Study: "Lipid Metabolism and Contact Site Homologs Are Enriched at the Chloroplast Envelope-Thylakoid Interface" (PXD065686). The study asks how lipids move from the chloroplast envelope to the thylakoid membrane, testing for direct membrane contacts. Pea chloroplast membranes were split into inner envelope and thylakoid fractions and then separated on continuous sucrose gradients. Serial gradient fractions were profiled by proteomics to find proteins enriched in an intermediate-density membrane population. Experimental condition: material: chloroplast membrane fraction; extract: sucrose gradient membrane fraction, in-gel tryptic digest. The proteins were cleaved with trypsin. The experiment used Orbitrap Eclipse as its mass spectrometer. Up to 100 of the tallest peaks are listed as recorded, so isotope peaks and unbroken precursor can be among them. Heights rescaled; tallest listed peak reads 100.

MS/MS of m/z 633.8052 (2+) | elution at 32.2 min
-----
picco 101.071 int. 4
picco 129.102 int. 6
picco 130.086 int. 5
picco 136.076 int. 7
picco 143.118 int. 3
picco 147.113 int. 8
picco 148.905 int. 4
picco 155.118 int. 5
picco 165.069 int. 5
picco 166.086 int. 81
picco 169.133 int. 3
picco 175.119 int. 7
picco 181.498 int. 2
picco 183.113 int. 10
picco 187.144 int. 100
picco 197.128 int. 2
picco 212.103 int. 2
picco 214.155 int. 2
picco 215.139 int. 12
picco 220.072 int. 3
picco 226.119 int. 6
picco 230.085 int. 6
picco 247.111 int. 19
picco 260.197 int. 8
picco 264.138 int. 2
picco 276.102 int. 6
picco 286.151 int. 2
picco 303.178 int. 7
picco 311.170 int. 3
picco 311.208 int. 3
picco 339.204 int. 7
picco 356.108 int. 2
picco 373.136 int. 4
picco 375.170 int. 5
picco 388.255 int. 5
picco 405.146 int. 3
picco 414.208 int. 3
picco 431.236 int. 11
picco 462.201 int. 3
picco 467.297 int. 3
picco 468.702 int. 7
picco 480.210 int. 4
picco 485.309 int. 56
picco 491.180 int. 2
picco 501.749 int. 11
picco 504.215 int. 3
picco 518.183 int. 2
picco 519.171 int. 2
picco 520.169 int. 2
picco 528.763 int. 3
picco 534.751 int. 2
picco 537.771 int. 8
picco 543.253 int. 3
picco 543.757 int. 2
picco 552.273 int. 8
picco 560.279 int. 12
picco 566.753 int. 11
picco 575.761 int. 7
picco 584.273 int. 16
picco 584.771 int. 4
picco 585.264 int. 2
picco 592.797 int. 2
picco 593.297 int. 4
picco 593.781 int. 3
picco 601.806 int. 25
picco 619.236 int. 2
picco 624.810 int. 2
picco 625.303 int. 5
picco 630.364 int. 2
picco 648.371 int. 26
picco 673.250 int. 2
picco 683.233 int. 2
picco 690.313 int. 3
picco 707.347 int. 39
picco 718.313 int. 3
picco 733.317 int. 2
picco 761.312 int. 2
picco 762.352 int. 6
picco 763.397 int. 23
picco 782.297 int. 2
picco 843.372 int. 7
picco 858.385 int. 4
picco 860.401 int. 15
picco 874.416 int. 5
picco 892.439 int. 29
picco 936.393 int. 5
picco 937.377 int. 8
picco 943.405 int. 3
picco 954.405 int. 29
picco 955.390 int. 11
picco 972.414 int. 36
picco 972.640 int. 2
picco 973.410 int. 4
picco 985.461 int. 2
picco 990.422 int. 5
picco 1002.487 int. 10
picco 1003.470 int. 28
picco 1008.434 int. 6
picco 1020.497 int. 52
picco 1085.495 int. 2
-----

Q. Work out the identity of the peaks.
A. 485.309 (y_5); 1020.497 (y_9); 892.439 (y_8); 1003.470 (y_9-17); 648.371 (y_6); 601.806 (precursor-64^2+); 763.397 (y_7); 247.111 (b_2); 584.273 (y_10^2+); 501.749 (y_9-18^2+); 1002.487 (y_9-18); 183.113 (b_2-64); 147.113 (y_1); 260.197 (y_2); 552.273 (y_10-64^2+); 575.761 (y_10-17^2+); 339.204 (int. PGAL); 136.076 (imm. Y); 129.102 (y_1-18); 226.119 (int. PGA); 388.255 (y_4); 375.170 (b_3); 130.086 (y_1-17); 584.771 (y_10^2+ M+1); 373.136 (int. QED); 101.071 (imm. Q); 405.146 (int. M(+15.99)QE); 311.170 (b_3-64); 504.215 (b_4); 520.169 (int. M(+15.99)QED); 619.236 (b_5); 782.297 (b_6)

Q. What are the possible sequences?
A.
  VM(+15.99)QEDYPGALK (secure, 99%)

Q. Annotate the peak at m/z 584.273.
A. At m/z 584.273 the ion is y_10^2+, which denotes the last 10 residues (MQEDYPGALK), charge 2+.

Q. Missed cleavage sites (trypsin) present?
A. Missed sites: 0.